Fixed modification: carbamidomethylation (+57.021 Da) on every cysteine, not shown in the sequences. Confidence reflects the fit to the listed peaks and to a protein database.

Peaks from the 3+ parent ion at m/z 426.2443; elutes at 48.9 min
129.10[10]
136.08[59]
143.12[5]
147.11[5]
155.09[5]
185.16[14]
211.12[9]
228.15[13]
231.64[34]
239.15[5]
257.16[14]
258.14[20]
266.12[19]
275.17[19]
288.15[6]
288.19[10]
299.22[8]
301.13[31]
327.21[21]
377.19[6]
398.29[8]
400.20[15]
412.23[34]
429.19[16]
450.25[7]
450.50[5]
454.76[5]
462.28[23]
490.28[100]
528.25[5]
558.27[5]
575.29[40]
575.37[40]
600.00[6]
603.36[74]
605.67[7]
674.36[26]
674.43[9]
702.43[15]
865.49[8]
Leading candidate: ARVYIVYHQK
Estimated probability: 99%
Modified residues: none
Precursor error: +1.8 ppm
Matched intensity: 84%
Bonds covered: 8 of 9
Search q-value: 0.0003
From protein: Large ribosomal subunit protein uL29 (LOC113501556, A0A7E5WEG5)
Measured neutral mass: 1275.711 Da
Cleavage: one end was not made by the enzyme
Stretches of unproven order: A1-R2
Identified fragments: 147.11 y1+ +K, 275.17 y2+ +Q, 412.23 y3+ +H, 575.29 y4+ +Y, 288.15 y4++, 674.36 y5+ +V, 228.15 b2+ +AR, 327.21 b3+ +V, 490.28 b4+ +Y, 603.36 b5+ +I, 702.43 b6+ +V, 865.49 b7+ +Y, 129.10 y1-H2O+, 257.16 y2-H2O+, 258.14 y2-NH3+, 558.27 y4-NH3+, 211.12 b2-NH3+, 299.22 a3+, 462.28 a4+, 575.37 a5+, 674.43 a6+, 266.12 internal HQ, 301.13 internal YH, 400.20 internal VYH, 429.19 internal YHQ, 136.08 Imm-Y

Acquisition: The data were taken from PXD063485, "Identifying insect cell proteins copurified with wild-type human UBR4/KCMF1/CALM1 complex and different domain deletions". organism=Trichoplusia ni. The digesting enzyme was trypsin. Note that the data were acquired on Orbitrap Exploris 480 with HCD fragmentation.